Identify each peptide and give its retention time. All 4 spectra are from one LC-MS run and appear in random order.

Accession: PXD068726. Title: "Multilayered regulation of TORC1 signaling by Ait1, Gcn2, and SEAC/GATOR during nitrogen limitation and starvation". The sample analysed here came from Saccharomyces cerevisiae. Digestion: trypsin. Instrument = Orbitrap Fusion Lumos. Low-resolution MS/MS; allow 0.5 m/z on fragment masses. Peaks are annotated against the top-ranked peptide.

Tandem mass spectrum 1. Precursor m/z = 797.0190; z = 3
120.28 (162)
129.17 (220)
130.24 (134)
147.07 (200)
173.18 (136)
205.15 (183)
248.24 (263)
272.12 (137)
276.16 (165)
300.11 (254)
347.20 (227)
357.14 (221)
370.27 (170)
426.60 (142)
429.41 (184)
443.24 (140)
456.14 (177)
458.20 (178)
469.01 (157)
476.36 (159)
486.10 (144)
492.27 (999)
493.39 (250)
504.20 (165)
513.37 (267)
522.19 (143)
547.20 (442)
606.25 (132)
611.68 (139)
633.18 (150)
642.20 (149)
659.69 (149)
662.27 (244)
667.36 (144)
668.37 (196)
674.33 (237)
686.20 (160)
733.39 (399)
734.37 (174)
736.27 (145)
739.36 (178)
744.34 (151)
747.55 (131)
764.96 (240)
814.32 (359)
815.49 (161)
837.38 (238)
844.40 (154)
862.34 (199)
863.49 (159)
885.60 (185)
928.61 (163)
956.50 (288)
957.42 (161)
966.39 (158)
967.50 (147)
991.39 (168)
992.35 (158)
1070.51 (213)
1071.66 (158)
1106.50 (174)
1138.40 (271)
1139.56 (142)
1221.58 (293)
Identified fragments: 147.07: y1+, 248.24: y2+, 492.27: y4+, 736.27: y6+, 837.38: y7+, 966.39: y8+, 1138.40: y10+, 513.37: b4+, 642.20: b5+, 814.32: b7+, 885.60: b8+, 443.24: b8++, 956.50: b9+, 1070.51: b10+, 1221.58: y11-H3PO4+, 668.37: y12-H3PO4++, 370.27: a3+, 129.17: a1+ or y1-H2O+, 493.39: y4+ iso1, 815.49: b7+ iso1, 957.42: b9+ iso1, 1139.56: y10+ iso1
Proposed peptide: RKLDEGDAANT(ph)GDETEDPFTK (0.98)
Eluted at 74.6 min

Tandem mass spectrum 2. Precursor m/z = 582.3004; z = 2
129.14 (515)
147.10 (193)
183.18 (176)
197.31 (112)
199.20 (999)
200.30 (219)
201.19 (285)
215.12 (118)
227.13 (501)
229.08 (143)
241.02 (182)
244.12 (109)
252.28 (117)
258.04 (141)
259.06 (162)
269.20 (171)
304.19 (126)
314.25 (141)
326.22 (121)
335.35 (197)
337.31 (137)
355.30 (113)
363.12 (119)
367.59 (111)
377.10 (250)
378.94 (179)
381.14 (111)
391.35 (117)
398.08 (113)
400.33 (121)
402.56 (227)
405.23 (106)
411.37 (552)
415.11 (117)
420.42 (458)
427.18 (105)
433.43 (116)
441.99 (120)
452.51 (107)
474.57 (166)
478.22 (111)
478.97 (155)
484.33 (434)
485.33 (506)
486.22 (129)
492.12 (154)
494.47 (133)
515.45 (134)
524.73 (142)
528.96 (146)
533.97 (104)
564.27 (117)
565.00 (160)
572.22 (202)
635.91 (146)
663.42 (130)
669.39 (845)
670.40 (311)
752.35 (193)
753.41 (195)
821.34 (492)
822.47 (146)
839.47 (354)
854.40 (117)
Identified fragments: 485.33: y4+, 572.22: y5+, 669.39: y6+, 335.35: y6++, 227.13: b2+, 314.25: b3+, 752.35: y7-H3PO4+, 839.47: y8-H3PO4+, 420.42: y8-H3PO4++, 199.20: a2+, 486.22: y4+ iso1, 670.40: y6+ iso1
Proposed peptide: LLST(ph)PSPVNR (0.95)
Eluted at 81.5 min

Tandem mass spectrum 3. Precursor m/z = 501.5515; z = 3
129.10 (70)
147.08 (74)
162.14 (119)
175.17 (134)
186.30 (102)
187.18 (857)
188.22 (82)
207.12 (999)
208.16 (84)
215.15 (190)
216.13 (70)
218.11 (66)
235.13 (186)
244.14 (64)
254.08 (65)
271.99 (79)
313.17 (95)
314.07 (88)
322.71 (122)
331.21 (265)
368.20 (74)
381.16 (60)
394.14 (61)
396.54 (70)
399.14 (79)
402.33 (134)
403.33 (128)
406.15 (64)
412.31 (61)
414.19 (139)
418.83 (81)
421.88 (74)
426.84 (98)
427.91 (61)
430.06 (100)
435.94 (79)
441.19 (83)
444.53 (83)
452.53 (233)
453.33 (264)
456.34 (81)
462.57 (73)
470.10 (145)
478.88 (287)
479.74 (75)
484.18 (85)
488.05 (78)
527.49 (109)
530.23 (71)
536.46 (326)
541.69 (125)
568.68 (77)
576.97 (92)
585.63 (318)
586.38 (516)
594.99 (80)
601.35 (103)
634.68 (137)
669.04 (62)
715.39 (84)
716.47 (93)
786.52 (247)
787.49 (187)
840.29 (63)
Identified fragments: 175.17: y1+, 331.21: y2+, 322.71: y5++, 406.15: y6++, 585.63: y9++, 634.68: y10++, 235.13: b2+, 313.17: y2-H2O+, 530.23: y4-NH3+, 414.19: y7-H3PO4++, 536.46: y9-H3PO4++, 381.16: b7-H3PO4++, 207.12: a2+, 430.06: b7++ or b8-H3PO4++, 478.88: b8++ or y8-H3PO4++
Proposed peptide: SFVDENS(ph)PTDRR (0.95)
Eluted at 62.3 min

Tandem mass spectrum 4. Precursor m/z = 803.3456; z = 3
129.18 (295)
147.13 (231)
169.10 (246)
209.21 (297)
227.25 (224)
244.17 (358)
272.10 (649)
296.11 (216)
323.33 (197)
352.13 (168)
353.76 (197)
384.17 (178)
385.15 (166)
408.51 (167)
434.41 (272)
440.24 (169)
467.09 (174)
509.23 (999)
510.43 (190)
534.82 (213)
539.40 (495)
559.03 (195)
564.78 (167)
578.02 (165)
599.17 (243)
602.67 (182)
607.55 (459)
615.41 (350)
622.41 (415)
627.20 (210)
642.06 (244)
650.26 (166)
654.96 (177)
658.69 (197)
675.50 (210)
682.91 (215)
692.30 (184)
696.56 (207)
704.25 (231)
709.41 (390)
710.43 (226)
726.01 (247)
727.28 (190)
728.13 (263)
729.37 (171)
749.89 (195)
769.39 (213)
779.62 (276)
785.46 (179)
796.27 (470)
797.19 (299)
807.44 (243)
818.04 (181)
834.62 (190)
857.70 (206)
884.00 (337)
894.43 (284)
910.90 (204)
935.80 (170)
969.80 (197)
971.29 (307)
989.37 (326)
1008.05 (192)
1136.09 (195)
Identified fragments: 272.10: y2+, 807.44: y7+, 894.43: y8+, 627.20: b6+, 728.13: b7+, 408.51: b8++, 989.37: b10+, 509.23: y5-H3PO4+, 622.41: y6-H3PO4+, 709.41: y7-H3PO4+, 796.27: y8-H3PO4+, 971.29: b10-H2O+, 510.43: y5-H3PO4+ iso1, 797.19: y8-H3PO4+ iso1
Proposed peptide: SDESAHTSSSPEANNSSLPAS(ph)PR (0.99)
Eluted at 64.0 min